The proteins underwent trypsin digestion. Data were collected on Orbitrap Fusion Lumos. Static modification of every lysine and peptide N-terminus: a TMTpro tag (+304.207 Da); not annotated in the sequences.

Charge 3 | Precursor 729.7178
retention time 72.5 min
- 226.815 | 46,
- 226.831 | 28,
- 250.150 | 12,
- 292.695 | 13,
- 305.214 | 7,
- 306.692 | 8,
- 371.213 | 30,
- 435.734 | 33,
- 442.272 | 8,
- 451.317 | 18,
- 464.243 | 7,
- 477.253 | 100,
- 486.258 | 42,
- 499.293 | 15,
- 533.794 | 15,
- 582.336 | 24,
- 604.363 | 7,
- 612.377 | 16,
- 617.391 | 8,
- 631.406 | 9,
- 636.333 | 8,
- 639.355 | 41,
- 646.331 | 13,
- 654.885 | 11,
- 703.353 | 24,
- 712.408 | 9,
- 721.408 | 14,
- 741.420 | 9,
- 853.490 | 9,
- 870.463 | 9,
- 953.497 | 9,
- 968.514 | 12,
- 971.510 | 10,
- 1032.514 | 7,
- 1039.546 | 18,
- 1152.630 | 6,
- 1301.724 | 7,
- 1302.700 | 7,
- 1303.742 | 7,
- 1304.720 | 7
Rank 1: HGLEQ(+0.98)TIADTLGPGGIM(+15.99)R, 55% or HGLEQ(+0.98)TIADTLGP(+15.99)GGIMR, 45%
Same sequence; the site is what is uncertain.
Precursor neutral mass: 2186.132 Da
Labelled peaks (top candidate): y6 (646.331), y7 (703.353), y10 (1032.514), b1 (442.272), b2 (499.293), b2^2 (250.150), b3 (612.377), b3^2 (306.692), b4 (741.420), b4^2 (371.213), b5 (870.463), b5^2 (435.734), b6 (971.510), b6^2 (486.258), y6-CH4SO (582.336), y7-CH4SO (639.355), y9-CH4SO (853.490), y10-CH4SO (968.514), y11-CH4SO (1039.546), y12-CH4SO (1152.630), b6-H2O (953.497), b6-H2O^2 (477.253), b7-H2O^2 (533.794), intact tag (305.214)